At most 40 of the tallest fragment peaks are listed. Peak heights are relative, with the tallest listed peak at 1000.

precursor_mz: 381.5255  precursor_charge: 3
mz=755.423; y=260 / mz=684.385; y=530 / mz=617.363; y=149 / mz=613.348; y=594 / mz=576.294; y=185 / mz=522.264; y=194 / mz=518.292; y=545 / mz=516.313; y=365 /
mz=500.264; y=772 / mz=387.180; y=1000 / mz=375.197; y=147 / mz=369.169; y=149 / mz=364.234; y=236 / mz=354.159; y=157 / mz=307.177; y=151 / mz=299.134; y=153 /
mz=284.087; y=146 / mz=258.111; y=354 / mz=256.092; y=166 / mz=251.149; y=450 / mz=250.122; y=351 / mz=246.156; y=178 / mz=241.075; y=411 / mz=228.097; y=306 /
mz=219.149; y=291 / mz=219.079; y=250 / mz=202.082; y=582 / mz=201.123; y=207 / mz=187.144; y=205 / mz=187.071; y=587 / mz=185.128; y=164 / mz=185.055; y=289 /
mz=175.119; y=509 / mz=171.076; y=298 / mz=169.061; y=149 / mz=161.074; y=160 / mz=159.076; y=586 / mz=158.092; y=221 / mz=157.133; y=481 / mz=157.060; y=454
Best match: SNADAALLHCK
Match confidence: high
Modified residues: none
Formula: C47H79N15O16S
Precursor mass error: -0.3 ppm
Matched intensity: 39%
Backbone bonds with an ion: 7 of 10
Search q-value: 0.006
Measured neutral mass: 1141.555 Da
Fragment matches:
- y_2, 250.122
- y_3, 387.180
- y_4, 500.264
- y_5, 613.348
- y_5^2+, 307.177
- y_6, 684.385
- y_7, 755.423
- b_2, 202.082
- y_3-H2O, 369.169
- b_2-NH3, 185.055
- b_3-NH3, 256.092
- int. LHC, 354.159
- int. LLH, 364.234

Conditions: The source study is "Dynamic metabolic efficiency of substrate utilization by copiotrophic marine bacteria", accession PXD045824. Species listed for the study: Alteromonas macleodii and Ruegeria pomeroyi DSS-3. Recorded for this sample: strain: DSS-3; material: cells; medium: acetate. Digest: trypsin. Spectra were acquired on Orbitrap Fusion.